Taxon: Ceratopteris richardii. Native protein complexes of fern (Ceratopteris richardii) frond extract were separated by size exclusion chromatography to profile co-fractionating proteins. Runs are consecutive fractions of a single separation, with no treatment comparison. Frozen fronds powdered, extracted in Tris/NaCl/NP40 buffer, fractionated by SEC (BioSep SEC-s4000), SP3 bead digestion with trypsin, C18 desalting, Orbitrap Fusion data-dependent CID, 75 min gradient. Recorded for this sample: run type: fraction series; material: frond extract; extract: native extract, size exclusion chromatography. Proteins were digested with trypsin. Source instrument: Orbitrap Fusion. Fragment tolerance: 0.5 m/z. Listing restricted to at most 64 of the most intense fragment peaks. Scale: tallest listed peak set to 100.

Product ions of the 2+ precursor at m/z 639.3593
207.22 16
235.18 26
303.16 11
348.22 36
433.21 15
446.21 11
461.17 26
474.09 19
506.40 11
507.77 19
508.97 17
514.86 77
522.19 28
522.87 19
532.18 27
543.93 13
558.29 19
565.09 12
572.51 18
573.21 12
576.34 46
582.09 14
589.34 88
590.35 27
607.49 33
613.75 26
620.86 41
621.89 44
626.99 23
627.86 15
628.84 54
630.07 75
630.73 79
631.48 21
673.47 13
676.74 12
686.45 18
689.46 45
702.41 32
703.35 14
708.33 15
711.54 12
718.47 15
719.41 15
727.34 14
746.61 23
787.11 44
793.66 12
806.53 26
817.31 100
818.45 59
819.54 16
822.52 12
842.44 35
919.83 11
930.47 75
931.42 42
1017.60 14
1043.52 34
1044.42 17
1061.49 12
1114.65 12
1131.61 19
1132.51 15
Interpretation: YAIIDIGGSQLK
Conf.: very high, 99%
Close rivals: n/a
PTMs: none
Formula: C58H96N14O18
Monoisotopic mass: 1276.7027 Da
Error: +1.1 ppm
Intensity explained: 50%
Backbone bonds with an ion: 8 of 11
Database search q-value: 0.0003
Residues whose order the peaks leave open: G8-L11
Ion assignments:
532.18,y5
589.34,y6
702.41,y7
817.31,y8
930.47,y9
1043.52,y10
1114.65,y11
235.18,b2
348.22,b3
461.17,b4
576.34,b5
689.46,b6
746.61,b7
1131.61,b11
558.29,b5-18
207.22,a2
433.21,a4
630.73,p-18^2
590.35,y6 isotope
703.35,y7 isotope
818.45,y8 isotope
931.42,y9 isotope
1044.42,y10 isotope
1132.51,b11 isotope